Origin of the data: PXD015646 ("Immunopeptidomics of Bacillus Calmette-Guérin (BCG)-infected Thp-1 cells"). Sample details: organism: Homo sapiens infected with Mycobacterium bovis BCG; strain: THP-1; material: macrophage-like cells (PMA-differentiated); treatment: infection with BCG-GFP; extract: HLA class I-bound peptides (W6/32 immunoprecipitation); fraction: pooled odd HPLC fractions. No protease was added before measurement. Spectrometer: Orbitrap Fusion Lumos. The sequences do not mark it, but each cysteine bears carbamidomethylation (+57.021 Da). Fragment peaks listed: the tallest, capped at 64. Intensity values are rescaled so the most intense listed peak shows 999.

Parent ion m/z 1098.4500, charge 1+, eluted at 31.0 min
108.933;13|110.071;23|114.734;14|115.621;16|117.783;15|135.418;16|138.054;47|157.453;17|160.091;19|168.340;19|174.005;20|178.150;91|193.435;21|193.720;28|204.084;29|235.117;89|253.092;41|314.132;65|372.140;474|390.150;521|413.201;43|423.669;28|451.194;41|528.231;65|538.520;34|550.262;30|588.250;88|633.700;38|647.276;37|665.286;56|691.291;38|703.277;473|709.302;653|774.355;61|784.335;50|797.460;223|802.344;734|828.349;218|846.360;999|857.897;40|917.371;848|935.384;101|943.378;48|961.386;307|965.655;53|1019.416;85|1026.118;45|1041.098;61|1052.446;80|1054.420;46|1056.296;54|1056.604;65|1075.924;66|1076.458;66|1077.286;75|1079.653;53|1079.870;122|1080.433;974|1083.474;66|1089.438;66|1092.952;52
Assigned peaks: 709.302 = y6, 846.360 = y7 +H, 961.386 = y8 +D, 253.092 = b2 +HD, 390.150 = b3 +H, 588.250 = b5 +PT, 703.277 = b6 +D, 802.344 = b7 +V, 917.371 = b8 +D, 691.291 = y6-H2O, 828.349 = y7-H2O, 943.378 = y8-H2O, 784.335 = b7-H2O, 774.355 = a7, 1080.433 = prec-H2O, 235.117 = int. HP, 314.132 = int. PTD, 413.201 = int. PTDV, 451.194 = int. DHPT, 528.231 = int. PTDVD, 110.071 = H immonium
Proposed peptide: HDHPTDVDY
Probability correct: 99%
Alternative assignments: n/a
Mods: none
Elemental formula: C47H63N13O18
Calculated mass: 1097.4414 Da
Precursor error: +1.2 ppm
From protein: Pescadillo homolog (PES1, O00541)